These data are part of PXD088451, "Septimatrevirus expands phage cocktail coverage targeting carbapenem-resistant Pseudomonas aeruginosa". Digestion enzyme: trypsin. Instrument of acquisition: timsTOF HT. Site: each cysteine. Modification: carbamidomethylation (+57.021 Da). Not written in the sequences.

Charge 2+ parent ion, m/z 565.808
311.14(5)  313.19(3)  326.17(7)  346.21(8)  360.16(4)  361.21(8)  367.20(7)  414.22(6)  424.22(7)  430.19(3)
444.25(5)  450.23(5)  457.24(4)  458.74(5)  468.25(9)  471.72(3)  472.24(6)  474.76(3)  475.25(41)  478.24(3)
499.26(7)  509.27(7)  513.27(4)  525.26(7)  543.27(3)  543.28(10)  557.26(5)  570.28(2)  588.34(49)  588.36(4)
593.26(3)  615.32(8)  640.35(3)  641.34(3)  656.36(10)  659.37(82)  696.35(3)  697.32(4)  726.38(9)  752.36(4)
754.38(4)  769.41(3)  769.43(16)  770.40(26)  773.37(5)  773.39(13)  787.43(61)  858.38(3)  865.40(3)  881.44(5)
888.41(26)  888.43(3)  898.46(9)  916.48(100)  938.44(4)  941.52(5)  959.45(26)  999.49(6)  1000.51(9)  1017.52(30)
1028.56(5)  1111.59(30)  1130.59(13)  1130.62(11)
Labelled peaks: y3+ 346.21, y4+ 475.25, y5+ 588.34, y6+ 659.37, y7+ 787.43, y8+ 916.48, y8++ 458.74, y9+ 1017.52, y9++ 509.27, b4+ 472.24, b5+ 543.28, b6+ 656.36, y4-H2O+ 457.24, y7-H2O+ 769.41, y7-NH3+ 770.40, y8-H2O+ 898.46, y8-NH3++ 450.23, b3-H2O+ 326.17, b5-H2O+ 525.26, a4+ 444.25, precursor+ 1130.62, internal-QAL 313.19, internal-TEQA 430.19
Potential peptides:
  LTEQALEQAK	0.99
Modifications: none
Calculated mass: 1129.5979 Da
Bonds covered: 7 of 9
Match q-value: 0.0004
Observed mass: 1129.601 Da